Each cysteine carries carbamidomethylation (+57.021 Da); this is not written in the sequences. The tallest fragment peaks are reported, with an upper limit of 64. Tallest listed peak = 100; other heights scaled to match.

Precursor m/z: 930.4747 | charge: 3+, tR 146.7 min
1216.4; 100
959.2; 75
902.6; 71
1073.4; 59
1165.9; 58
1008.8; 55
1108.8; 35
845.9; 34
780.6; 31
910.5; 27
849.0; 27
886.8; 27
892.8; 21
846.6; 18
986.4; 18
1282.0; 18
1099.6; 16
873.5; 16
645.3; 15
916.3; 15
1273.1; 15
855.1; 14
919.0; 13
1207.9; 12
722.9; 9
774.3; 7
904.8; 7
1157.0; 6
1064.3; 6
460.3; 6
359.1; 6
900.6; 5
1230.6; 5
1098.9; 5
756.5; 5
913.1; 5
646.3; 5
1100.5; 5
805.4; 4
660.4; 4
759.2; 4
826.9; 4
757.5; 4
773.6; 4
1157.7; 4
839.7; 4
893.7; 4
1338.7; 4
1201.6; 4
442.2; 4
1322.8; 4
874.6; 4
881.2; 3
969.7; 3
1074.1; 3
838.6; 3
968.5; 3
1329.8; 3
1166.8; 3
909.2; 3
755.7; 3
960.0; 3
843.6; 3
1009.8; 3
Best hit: (+43.01)-ALMTNAEVIIMDEPTAALTEREISK - 0.85; alternatively other - 0.15
Chemical formula: C118H201N31O42S2 | Calculated mass: 2788.3987 Da | Explained intensity: 75% | Protein: Ribose import ATP-binding protein RbsA (rbsA, P36947) | Location: 153-177 | Neutral mass: 2788.402 Da | Stretches of unproven order: E13-R21, E22-K25
Peaks accounted for:
* 359.1 = b3
* 442.2 = b4-H2O
* 460.3 = b4
* 645.3 = b6
* 646.3 = b6 isotope
* 722.9 = y13^2
* 756.5 = b7-H2O
* 774.3 = b7
* 780.6 = y14^2
* 845.9 = y15^2
* 849.0 = y23-H2O^3
* 855.1 = y23^3
* 873.5 = b8
* 874.6 = b8 isotope
* 892.8 = y24^3
* 902.6 = y16^2
* 959.2 = y17^2
* 968.5 = b9-H2O
* 986.4 = b9
* 1008.8 = y18^2
* 1073.4 = y19^2
* 1108.8 = y20^2
* 1157.7 = b21^2
* 1165.9 = y21^2
* 1216.4 = y22^2
* 1230.6 = b11
* 1273.1 = y23-H2O^2 or y23-NH3^2
* 1282.0 = y23^2

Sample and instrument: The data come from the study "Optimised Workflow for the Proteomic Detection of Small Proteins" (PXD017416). The sample material stems from Bacillus subtilis subsp. subtilis str. 168. The enzyme used for digestion was trypsin. Fragmented using CID. Fragment m/z values are accurate only to about 0.5.